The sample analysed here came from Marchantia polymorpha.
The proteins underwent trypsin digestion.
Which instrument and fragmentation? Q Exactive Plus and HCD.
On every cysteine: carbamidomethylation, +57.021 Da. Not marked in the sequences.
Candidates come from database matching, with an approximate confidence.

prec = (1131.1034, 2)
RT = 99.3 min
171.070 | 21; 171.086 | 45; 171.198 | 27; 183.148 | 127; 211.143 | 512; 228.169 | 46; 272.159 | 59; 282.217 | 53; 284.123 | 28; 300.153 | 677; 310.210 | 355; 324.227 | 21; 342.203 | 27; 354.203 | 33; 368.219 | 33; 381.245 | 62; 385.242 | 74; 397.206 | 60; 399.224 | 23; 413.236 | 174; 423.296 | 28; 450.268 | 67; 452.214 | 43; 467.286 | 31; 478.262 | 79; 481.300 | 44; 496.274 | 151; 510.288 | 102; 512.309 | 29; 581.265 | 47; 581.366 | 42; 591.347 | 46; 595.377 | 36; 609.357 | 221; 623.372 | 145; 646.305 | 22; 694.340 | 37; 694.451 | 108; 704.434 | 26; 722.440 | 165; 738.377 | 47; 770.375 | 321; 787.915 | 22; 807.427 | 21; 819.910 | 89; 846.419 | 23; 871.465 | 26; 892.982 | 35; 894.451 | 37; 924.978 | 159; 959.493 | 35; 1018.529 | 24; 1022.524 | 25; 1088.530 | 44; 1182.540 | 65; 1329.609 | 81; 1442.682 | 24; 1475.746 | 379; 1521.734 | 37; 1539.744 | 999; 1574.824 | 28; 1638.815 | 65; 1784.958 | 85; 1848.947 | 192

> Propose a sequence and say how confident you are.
{"ADLLPLVPLFCQSLLEM(+15.99)GTK": 0.99}

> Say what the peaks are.
183.148 is int. LP-CO, 211.143 is int. LP, 272.159 is a3, 300.153 is b3, 310.210 is int. PLV, 324.227 is int. LLP, 342.203 is int. DLL, 385.242 is a4, 413.236 is b4, 423.296 is int. LPLV, 452.214 is y4, 510.288 is b5, 595.377 is a6, 623.372 is b6, 694.340 is y6, 704.434 is b7-H2O, 722.440 is b7, 738.377 is y13-CH4SO^2+, 770.375 is y13^2+, 787.915 is y14-CH4SO^2+, 807.427 is y7, 819.910 is y14^2+, 892.982 is y16-CH4SO^2+, 894.451 is y8, 924.978 is y16^2+, 1182.540 is y10, 1329.609 is y11, 1442.682 is y12, 1475.746 is y13-CH4SO, 1521.734 is y13-H2O, 1539.744 is y13, 1574.824 is y14-CH4SO, 1638.815 is y14, 1784.958 is y16-CH4SO, 1848.947 is y16